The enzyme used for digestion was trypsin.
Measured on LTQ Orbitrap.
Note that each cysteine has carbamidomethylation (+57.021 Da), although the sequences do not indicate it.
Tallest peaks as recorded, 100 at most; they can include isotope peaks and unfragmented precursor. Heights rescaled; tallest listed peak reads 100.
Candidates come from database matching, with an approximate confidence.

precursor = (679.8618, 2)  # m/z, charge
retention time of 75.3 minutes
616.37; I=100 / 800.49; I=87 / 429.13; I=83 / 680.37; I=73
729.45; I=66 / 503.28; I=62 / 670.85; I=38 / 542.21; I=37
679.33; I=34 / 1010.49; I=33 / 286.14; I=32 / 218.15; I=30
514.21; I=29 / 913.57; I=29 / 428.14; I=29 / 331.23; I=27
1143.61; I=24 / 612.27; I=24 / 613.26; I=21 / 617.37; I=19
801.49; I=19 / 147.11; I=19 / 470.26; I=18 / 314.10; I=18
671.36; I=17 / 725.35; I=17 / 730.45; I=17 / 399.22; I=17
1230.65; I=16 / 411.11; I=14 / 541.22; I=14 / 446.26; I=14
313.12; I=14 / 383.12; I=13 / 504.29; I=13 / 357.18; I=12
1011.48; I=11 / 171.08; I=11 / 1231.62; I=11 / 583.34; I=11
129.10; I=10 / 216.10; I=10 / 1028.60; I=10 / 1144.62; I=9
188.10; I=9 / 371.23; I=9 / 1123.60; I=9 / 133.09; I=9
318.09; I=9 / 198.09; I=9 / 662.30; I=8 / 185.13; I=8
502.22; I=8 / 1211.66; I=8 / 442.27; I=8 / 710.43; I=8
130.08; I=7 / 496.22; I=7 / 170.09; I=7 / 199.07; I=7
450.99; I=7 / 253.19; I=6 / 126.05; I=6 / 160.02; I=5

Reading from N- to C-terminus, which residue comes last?
Lysine [K].

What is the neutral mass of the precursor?
1357.709 Da, the result of (m/z minus 1.00728) times 2.

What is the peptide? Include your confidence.
QSDDLAILGDLAK
Conf.: very strong
Close rivals: none

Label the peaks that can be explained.
147.11 y1
218.15 y2
331.23 y3
446.26 y4
503.28 y5
616.37 y6
729.45 y7
800.49 y8
913.57 y9
1028.60 y10
1143.61 y11
1230.65 y12
216.10 b2
129.10 y1-18
130.08 y1-17
198.09 b2-18
199.07 b2-17
313.12 b3-18
314.10 b3-17
428.14 b4-18
429.13 b4-17
542.21 b5-17
612.27 b6-18
725.35 b7-18
1010.49 b10-18
188.10 a2
670.85 parent-18(2+)
185.13 LA internal
286.14 LGD internal
357.18 GDLA internal
504.29 y5 M+1
617.37 y6 M+1
671.36 parent-18(2+) M+1
801.49 y8 M+1
1144.62 y11 M+1

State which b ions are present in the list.
b2.

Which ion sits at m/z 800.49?
For m/z 800.49, the assignment is y8: the last 8 residues (AILGDLAK), charge 1+.

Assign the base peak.
It is y6 at m/z 616.37: the last 6 residues (LGDLAK), charge 1+.